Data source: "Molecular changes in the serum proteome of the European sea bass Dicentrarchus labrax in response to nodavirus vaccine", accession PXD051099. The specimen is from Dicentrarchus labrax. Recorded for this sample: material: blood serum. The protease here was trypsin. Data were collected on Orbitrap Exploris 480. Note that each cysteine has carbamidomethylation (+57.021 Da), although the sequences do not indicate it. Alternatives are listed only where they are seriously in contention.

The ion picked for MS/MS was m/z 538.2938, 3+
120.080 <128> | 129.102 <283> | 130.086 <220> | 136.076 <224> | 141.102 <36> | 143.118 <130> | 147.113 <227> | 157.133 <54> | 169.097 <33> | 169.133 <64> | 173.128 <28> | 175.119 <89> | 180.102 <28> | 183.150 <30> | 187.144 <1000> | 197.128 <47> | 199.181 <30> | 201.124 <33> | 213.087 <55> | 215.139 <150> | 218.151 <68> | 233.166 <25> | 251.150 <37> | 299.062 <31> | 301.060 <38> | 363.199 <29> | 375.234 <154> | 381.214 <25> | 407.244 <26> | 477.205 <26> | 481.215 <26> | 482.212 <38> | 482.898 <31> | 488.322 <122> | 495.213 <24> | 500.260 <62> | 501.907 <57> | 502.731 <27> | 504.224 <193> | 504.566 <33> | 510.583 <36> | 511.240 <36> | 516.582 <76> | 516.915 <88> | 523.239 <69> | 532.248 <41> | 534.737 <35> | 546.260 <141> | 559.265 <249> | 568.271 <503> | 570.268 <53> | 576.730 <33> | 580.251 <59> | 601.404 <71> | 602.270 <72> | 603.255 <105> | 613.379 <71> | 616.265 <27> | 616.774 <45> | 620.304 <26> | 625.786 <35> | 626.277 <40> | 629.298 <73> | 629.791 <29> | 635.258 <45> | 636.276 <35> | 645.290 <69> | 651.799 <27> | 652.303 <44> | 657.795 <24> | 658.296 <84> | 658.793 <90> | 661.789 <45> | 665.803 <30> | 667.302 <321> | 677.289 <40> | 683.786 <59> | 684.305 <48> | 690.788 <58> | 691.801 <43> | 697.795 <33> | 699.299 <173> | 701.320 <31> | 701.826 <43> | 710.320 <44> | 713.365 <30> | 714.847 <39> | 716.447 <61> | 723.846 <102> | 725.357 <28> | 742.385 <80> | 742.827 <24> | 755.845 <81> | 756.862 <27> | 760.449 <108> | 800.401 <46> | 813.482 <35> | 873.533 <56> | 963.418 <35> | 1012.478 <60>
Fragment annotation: 175.119: y1 +R | 375.234: y3 +TV | 488.322: y4 +I | 601.404: y5 +L | 813.482: y7 +PD | 407.244: y7²⁺ | 713.365: b6 | 800.401: b7 +S | 1012.478: b9 +PD | 157.133: a2 | 136.076: Imm-Y
Best candidate: AILHN(+0.98)YSPDLITVR (55%)
Neutral mass: 1611.860 Da